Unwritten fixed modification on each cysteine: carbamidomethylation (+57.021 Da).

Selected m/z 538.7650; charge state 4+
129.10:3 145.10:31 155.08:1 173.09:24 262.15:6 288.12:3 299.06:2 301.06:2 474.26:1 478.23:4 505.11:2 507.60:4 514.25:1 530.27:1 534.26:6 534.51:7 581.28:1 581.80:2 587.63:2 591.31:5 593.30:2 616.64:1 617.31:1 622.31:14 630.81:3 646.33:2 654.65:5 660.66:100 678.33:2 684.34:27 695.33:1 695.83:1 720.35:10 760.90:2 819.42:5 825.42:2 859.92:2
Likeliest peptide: TADSQETKESQKVELSESR
Confidence: firm, 99%
Explained intensity: 89%; Cleavages seen: 14 of 18; Protein: DNA replication licensing factor MCM3 (MCM3, P25205); Residues: 725-743; Neutral mass: 2151.031 Da
Marked peaks: y2 (262.15) | y4 (478.23) | y5 (591.31) | y6 (720.35) | y7 (819.42) | y8++ (474.26) | y10++ (581.80) | y11++ (646.33) | y13++ (760.90) | y13+++ (507.60) | y14++ (825.42) | y15+++ (593.30) | y16+++ (622.31) | y17+++ (660.66) | y18+++ (684.34) | b2 (173.09) | b3 (288.12) | b2-H2O (155.08) | a2 (145.10) | prec-H2O++++ (534.26) | prec-NH3++++ (534.51)

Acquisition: In terms of species, the sample is from Homo sapiens. Proteins were subjected to digestion with trypsin. Fragmented using HCD.